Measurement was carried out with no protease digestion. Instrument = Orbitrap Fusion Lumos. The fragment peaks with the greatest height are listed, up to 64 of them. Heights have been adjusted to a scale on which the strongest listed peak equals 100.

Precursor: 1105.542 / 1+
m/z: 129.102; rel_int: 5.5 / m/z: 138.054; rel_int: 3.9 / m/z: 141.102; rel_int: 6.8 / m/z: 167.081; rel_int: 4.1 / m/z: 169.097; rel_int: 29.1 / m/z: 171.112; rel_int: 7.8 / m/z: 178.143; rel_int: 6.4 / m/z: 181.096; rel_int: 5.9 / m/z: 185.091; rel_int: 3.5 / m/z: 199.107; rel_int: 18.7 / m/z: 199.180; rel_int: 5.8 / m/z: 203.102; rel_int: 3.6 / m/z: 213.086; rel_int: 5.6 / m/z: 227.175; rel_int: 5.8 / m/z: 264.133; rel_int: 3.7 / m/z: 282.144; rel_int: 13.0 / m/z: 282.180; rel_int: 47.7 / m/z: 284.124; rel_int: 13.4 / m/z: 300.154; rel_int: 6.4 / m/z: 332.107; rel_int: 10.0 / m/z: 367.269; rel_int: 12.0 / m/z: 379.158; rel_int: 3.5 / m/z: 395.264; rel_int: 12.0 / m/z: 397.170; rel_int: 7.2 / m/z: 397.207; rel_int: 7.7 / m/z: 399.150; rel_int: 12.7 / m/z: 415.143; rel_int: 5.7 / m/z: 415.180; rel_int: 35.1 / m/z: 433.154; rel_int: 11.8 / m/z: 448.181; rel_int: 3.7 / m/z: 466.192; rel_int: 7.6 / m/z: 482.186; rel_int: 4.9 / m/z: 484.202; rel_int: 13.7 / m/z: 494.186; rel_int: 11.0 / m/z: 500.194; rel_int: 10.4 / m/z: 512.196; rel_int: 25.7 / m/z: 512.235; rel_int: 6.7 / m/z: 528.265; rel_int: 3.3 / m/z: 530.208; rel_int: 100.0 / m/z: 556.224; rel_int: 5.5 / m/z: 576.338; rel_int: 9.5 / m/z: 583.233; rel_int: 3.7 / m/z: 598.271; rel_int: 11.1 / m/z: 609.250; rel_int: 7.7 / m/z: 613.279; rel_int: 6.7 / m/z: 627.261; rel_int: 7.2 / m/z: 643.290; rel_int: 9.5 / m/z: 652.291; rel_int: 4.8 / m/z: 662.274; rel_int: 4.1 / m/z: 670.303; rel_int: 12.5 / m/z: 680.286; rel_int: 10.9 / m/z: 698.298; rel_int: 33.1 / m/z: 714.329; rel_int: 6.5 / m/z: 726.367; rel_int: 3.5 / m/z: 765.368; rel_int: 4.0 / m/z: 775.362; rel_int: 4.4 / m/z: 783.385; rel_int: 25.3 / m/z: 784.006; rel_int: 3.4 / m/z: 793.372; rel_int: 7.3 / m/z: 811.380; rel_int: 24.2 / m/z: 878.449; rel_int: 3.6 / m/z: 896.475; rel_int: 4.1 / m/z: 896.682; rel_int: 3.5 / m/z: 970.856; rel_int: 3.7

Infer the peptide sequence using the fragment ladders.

Precursor (1+) at m/z 1105.542: neutral mass 1104.535 Da.

b ladder as read from the N-terminus, with a proton (1.007) as the base:
b2 199.107: +198.100 = a gap (could be P + T, in either order)
b3 300.154: +101.047 = T
b4 415.180: +115.026 = D
b5 530.208: +115.028 = D
b6 627.261: +97.053 = P
b7 698.298: +71.037 = A
b8 811.380: +113.082 = L/I
Step from the last b ion to MH+ less water: 276.15 = a gap (could be L/I + Y, in either order)

Combined: [198.100 Da]TDDPAL[276.15 Da]. These steps give only the mass of each gap. Any L could be I.

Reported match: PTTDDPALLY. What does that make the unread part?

198.100 = PT (calculated 198.100)
276.15 = LY (calculated 276.147)
Its calculated mass is 1104.534 Da, and the precursor gives 1104.535.

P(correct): 99%
Fragment matches: {"576.338": "y5", "199.107": "b2", "300.154": "b3", "415.180": "b4", "530.208": "b5", "627.261": "b6", "698.298": "b7", "811.380": "b8", "512.196": "b5-H2O", "609.250": "b6-H2O", "680.286": "b7-H2O", "793.372": "b8-H2O", "171.112": "a2", "670.303": "a7", "783.385": "a8", "141.102": "internal-PA-CO", "169.097": "internal-PA", "185.091": "internal-DP-CO", "199.180": "internal-LL-CO", "203.102": "internal-TT", "213.086": "internal-DP", "227.175": "internal-LL", "282.180": "internal-PAL", "284.124": "internal-DPA", "332.107": "internal-TDD", "395.264": "internal-PALL", "397.207": "internal-DPAL", "399.150": "internal-DDPA", "433.154": "internal-TTDD"}